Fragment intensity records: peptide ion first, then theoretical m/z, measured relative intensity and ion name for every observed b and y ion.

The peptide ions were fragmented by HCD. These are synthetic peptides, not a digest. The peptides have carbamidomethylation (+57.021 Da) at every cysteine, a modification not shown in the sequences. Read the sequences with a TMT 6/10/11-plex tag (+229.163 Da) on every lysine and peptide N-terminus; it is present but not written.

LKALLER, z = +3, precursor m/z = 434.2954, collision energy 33
moz:175.119 | rel_int:98 | id:y1
moz:304.162 | rel_int:2 | id:y2
moz:343.254 | rel_int:7 | id:b1
moz:350.760 | rel_int:14 | id:b2(2+)
moz:386.278 | rel_int:31 | id:b3(2+)
moz:417.246 | rel_int:5 | id:y3
moz:442.820 | rel_int:100 | id:b4(2+)
moz:479.816 | rel_int:21 | id:y6(2+)
moz:499.362 | rel_int:65 | id:b5(2+)
moz:530.330 | rel_int:4 | id:y4
moz:563.884 | rel_int:90 | id:b6(2+)
moz:601.367 | rel_int:6 | id:y5

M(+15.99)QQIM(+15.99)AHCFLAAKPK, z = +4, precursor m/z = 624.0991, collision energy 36
moz:376.276 | rel_int:17 | id:y1
moz:377.206 | rel_int:2 | id:b1
moz:415.797 | rel_int:7 | id:y3(2+)
moz:451.315 | rel_int:18 | id:y4(2+)
moz:473.328 | rel_int:50 | id:y2
moz:486.834 | rel_int:38 | id:y5(2+)
moz:505.264 | rel_int:22 | id:b2
moz:510.639 | rel_int:24 | id:y9(3+)
moz:534.318 | rel_int:4 | id:y10(3+)
moz:543.376 | rel_int:41 | id:y6(2+)
moz:551.273 | rel_int:5 | id:b7(2+)
moz:583.330 | rel_int:4 | id:y11(3+)
moz:616.910 | rel_int:75 | id:y7(2+)
moz:631.288 | rel_int:4 | id:b8(2+)
moz:633.323 | rel_int:14 | id:b3
moz:696.926 | rel_int:100 | id:y8(2+)
moz:704.822 | rel_int:2 | id:b9(2+)
moz:706.397 | rel_int:4 | id:y14(3+)
moz:746.407 | rel_int:12 | id:b4
moz:765.455 | rel_int:31 | id:y9(2+)
moz:800.974 | rel_int:12 | id:y10(2+)
moz:830.586 | rel_int:4 | id:y3
moz:874.491 | rel_int:5 | id:y11(2+)
moz:893.442 | rel_int:6 | id:b5
moz:901.624 | rel_int:4 | id:y4
moz:964.479 | rel_int:9 | id:b6
moz:972.661 | rel_int:7 | id:y5
moz:1085.745 | rel_int:3 | id:y6
moz:1232.813 | rel_int:1 | id:y7

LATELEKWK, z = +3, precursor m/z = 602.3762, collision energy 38
moz:343.254 | rel_int:76 | id:b1
moz:376.276 | rel_int:67 | id:y1
moz:414.291 | rel_int:41 | id:b2
moz:460.310 | rel_int:59 | id:y3(2+)
moz:515.339 | rel_int:19 | id:b3
moz:524.831 | rel_int:15 | id:y4(2+)
moz:562.355 | rel_int:61 | id:y2
moz:581.373 | rel_int:54 | id:y5(2+)
moz:622.387 | rel_int:44 | id:b7(2+)
moz:644.382 | rel_int:46 | id:b4
moz:645.895 | rel_int:17 | id:y6(2+)
moz:696.419 | rel_int:46 | id:y7(2+)
moz:715.426 | rel_int:19 | id:b8(2+)
moz:731.937 | rel_int:100 | id:y8(2+)
moz:757.466 | rel_int:17 | id:b5
moz:886.508 | rel_int:24 | id:b6
moz:919.613 | rel_int:9 | id:y3
moz:1048.656 | rel_int:7 | id:y4
moz:1243.766 | rel_int:4 | id:b7

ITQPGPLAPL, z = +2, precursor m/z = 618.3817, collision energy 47
moz:132.102 | rel_int:2 | id:y1
moz:229.155 | rel_int:100 | id:y2
moz:300.192 | rel_int:2 | id:y3
moz:343.254 | rel_int:35 | id:b1
moz:444.302 | rel_int:38 | id:b2
moz:572.361 | rel_int:91 | id:b3
moz:669.413 | rel_int:4 | id:b4
moz:726.435 | rel_int:59 | id:b5
moz:823.488 | rel_int:2 | id:b6
moz:936.572 | rel_int:2 | id:b7